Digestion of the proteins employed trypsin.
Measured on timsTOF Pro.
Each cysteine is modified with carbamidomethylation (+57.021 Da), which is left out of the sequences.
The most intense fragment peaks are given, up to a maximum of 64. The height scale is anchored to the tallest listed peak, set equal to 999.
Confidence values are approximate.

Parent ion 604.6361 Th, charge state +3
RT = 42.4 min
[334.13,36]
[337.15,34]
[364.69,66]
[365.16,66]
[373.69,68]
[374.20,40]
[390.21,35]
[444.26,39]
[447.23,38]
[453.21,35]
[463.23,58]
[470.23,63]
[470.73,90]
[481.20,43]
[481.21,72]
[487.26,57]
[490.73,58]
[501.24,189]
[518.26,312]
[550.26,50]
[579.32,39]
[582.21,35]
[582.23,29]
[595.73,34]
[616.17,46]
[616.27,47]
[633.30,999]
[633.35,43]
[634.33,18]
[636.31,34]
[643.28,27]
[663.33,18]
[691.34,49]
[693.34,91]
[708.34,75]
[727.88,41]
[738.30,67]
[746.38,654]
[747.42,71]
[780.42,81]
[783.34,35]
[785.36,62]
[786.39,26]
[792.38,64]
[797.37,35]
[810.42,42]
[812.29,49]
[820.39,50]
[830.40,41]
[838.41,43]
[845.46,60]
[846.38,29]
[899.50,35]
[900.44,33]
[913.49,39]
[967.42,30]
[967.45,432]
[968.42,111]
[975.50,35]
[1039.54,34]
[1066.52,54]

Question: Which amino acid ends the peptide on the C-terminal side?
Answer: Residue: arginine (R).

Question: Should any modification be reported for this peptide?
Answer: Reportable modification: yes; deamidation on Q8.

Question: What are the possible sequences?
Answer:
#1 DLDHPIFQ(deam)VIDQQSR [secure, 99%]

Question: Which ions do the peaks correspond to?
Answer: 364.69 = y6-H2O++; 373.69 = y6++; 390.21 = y3; 463.23 = internal LDHP; 481.20 = b4; 501.24 = y4-NH3; 518.26 = y4; 616.27 = y5-NH3; 633.30 = y5; 691.34 = b6; 746.38 = y6; 792.38 = y13++; 820.39 = b7-H2O; 838.41 = b7; 845.46 = y7; 967.45 = b8; 1066.52 = b9

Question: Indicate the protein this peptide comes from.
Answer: TonB dependent receptor (CCNA_03615, A0A0H3CDK2), residues 318 to 332.